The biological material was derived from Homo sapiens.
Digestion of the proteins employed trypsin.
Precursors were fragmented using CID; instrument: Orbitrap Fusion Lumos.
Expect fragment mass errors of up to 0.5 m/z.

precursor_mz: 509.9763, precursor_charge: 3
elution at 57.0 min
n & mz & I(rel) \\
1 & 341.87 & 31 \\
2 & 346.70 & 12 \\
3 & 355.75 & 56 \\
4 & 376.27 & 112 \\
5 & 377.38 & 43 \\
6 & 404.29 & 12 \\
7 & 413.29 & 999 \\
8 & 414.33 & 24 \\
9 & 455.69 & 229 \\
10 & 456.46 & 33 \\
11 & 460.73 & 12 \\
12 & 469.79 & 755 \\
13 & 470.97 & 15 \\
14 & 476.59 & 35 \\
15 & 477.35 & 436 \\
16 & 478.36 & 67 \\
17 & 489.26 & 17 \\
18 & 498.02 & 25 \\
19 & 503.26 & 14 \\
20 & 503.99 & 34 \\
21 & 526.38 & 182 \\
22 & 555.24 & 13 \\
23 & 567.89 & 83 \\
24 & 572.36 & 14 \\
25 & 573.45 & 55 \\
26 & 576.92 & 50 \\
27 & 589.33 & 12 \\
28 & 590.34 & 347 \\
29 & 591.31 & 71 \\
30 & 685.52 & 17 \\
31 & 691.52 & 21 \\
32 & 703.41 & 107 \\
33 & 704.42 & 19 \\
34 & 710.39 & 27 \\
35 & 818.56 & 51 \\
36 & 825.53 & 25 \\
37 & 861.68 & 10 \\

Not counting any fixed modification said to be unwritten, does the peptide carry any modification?
Yes: a TMT 6/10/11-plex tag on the N-terminus and a TMT 6/10/11-plex tag on K9.

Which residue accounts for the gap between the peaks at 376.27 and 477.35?
The gap is 101.08, which matches threonine (T), residue mass 101.05.

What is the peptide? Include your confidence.
(tmt)-ELTHDIITK(tmt)
Confidence: 99%
Not ruled out: none in contention

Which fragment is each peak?
  376.27 y1
  477.35 y2
  590.34 y3
  703.41 y4
  818.56 y5
  710.39 b4
  355.75 b4^2+
  825.53 b5
  413.29 b5^2+
  469.79 b6^2+
  526.38 b7^2+
  567.89 b8-H2O^2+
  591.31 y3 M+1
  704.42 y4 M+1

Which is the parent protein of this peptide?
Alpha-1-antitrypsin (SERPINA1, P01009), residues 290 to 298.

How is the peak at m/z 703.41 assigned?
m/z 703.41: y4, the last 4 residues (IITK), charge 1+.

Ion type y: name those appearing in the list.
y1, y2, y3, y4 and y5.